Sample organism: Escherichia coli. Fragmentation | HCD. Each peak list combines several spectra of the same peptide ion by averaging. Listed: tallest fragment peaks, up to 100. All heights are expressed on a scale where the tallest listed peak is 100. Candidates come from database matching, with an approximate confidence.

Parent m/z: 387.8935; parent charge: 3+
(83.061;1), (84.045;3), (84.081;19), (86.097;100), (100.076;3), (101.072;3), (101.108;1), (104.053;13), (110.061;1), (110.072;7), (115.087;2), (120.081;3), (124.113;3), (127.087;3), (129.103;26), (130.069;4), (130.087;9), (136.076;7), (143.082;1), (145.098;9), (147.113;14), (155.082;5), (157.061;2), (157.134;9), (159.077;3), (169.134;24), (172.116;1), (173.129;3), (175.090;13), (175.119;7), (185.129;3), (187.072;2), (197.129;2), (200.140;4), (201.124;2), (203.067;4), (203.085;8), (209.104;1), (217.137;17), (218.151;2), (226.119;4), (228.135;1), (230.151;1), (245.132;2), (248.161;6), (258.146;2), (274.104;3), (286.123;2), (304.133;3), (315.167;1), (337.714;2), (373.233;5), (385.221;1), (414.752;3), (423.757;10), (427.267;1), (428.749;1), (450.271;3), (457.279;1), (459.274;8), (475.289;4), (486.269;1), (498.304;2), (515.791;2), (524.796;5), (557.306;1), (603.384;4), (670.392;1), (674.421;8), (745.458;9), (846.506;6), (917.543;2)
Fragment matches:
  147.113 y1 +K
  248.161 y2 +T
  475.289 y4 +NI
  603.384 y5 +K
  674.421 y6 +A
  337.714 y6++
  745.458 y7 +A
  373.233 y7++
  846.506 y8 +T
  423.757 y8++
  917.543 y9 +A
  459.274 y9++
  524.796 y10++ +M
  245.132 b2 +IM
  129.103 y1-H2O
  130.087 y1-NH3
  230.151 y2-H2O
  457.279 y4-H2O
  414.752 y8-H2O++
  450.271 y9-H2O++
  515.791 y10-H2O++
  217.137 a2
  115.087 int(AA-CO)
  143.082 int(AA)
  175.090 int(MA-CO)
  200.140 int(AK)
  203.085 int(MA)
  228.135 int(NI)
  286.123 int(MAT-H2O)
  304.133 int(MAT)
  315.167 int(ATAA)
  385.221 int(AAKN)
  427.267 int(AKNI)
  84.081 immonium K-NH3
  86.097 immonium L/I
  101.108 immonium K
  104.053 immonium M
Leading candidate: IMATAAKNITK (confidence 99%)
Modifications: none; Calculated monoisotopic mass: 1160.6587 Da; Share of listed intensity explained: 71%; Bonds covered: 9 of 10; Source protein: Lactaldehyde dehydrogenase (aldA, P25553); Position in protein: 237-247; Protein's organism: Escherichia coli